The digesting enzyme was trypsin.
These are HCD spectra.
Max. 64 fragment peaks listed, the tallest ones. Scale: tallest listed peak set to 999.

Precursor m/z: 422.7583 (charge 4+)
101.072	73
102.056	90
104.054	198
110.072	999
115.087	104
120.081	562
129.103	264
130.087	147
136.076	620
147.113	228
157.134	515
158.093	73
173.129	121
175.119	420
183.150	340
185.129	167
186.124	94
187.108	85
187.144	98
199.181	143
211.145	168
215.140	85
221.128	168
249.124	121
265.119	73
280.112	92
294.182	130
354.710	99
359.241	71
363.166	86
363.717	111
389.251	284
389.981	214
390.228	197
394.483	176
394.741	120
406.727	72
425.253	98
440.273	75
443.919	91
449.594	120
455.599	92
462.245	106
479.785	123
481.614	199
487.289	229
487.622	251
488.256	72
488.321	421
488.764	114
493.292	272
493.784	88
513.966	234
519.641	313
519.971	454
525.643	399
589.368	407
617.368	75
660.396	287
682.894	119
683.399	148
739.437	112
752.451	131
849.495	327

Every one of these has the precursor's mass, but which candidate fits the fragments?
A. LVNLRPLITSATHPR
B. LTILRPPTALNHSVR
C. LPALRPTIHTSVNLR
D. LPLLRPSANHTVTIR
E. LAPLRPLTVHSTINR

Which one? D, LPLLRPSANHTVTIR.

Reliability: 99%
Labelled peaks:
  110.072 immonium H
  488.321 y4
  175.119 y1
  589.368 y5
  525.643 y14 3+
  183.150 a2
  389.251 y3
  493.292 y13 3+
  394.483 y14 4+
  211.145 b2
  683.399 y12 2+ M+1
  682.894 y12 2+
  739.437 y13 2+
  363.717 y6 2+
  354.710 y6-H2O 2+
  186.124 y3-H2O 2+
  455.599 y12 3+
  158.093 y1-NH3